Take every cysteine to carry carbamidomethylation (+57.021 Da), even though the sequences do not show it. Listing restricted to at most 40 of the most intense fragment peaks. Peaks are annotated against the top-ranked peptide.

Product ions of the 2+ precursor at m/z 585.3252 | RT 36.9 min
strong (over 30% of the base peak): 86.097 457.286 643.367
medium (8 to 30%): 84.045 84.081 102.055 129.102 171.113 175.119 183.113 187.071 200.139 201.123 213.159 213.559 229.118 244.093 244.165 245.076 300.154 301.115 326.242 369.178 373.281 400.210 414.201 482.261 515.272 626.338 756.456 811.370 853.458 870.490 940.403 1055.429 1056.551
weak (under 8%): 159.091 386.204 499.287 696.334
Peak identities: imm. E-H2O (84.05) | imm. K-NH3 (84.08) | imm. L/I (86.10) | imm. E (102.06) | y1-H2O (129.10) | imm. W (159.09) | b2 (171.11) | GE internal (187.07) | EN internal (244.09) | y2 (244.17) | b3 (300.15) | GEN internal (301.12) | a4 (386.20) | WGR internal (400.21) | b4 (414.20) | y4 (457.29) | y5-NH3 (626.34) | y5 (643.37) | b6-NH3 (696.33) | y6 (756.46) | y7-NH3 (853.46) | y7 (870.49) | y9 (1056.55)
Call: LGENIWGRPK
Chance of being right: 99%
Runners-up: none
Error: +0.5 ppm | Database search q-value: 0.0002 | Observed mass: 1168.636 Da | Order taken from the database: G7-R8, P9-K10

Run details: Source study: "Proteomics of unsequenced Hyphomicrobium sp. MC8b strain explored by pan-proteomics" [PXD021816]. Material from Hyphomicrobium sp. MC8b was analysed. Sample conditions: strain: MC8b; material: cells; medium: mineral minimal medium; time: exponential phase; genome: PRJEB40967. Digestion was done with trypsin. Mass spectrometer: Q Exactive HF.